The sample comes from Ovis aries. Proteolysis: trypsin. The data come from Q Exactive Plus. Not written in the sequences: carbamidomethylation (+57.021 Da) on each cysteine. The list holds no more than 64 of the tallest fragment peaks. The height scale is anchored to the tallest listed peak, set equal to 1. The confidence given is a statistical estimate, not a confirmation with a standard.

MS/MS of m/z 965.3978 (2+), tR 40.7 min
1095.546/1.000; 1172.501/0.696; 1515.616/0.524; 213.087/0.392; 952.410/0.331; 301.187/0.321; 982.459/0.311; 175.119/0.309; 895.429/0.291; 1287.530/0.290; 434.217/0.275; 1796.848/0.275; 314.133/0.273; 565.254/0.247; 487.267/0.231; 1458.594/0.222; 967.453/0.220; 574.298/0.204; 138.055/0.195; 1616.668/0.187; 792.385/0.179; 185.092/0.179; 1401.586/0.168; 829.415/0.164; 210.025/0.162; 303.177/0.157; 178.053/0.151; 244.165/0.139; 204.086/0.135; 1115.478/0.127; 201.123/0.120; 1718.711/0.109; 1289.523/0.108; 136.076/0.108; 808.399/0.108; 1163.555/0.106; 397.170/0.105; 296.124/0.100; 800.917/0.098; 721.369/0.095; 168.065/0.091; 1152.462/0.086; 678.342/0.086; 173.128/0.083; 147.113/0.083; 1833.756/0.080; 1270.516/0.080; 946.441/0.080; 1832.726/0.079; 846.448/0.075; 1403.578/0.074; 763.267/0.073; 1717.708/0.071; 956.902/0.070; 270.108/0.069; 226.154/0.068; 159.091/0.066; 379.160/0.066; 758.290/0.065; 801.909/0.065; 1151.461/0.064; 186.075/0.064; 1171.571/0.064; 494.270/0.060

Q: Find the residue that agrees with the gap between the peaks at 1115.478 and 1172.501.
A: Spacing 57.023 -> glycine (G), residue mass 57.021.

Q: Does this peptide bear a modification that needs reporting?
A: No, none.

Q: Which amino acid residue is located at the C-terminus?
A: Residue: arginine (R).

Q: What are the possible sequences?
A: PDTTGGNDGYCNLMMQR, 0.99

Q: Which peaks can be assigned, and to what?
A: 136.076 [Y immonium], 175.119 [y1], 185.092 [a2], 213.087 [b2], 296.124 [b3-H2O], 303.177 [y2], 314.133 [b3], 397.170 [b4-H2O], 434.217 [y3], 565.254 [y4], 678.342 [y5], 758.290 [b8], 792.385 [y6], 952.410 [y7], 1115.478 [y8], 1172.501 [y9], 1270.516 [y10-NH3], 1287.530 [y10], 1401.586 [y11], 1458.594 [y12], 1515.616 [y13], 1616.668 [y14], 1717.708 [y15], 1718.711 [y15 13C], 1832.726 [y16]

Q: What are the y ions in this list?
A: y1, y2, y3, y4, y5, y6, y7, y8, y9, y10, y11, y12, y13, y14, y15 and y16.